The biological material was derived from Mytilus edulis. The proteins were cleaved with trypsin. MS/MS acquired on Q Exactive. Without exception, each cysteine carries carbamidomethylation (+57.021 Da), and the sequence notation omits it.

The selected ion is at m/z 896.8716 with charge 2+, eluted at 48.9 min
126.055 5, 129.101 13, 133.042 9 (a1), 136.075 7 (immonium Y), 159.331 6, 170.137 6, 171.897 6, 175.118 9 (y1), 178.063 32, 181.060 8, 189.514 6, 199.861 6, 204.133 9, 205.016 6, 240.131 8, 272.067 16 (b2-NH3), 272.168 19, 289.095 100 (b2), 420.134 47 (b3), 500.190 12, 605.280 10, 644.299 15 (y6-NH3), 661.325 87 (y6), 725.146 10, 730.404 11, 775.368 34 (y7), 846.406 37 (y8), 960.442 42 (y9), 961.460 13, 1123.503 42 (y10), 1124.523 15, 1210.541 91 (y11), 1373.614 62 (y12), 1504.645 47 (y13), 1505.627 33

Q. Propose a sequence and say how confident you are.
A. CQMYSYNANPSSNTR [99%]

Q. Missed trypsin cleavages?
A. None.

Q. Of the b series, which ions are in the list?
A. b2 and b3.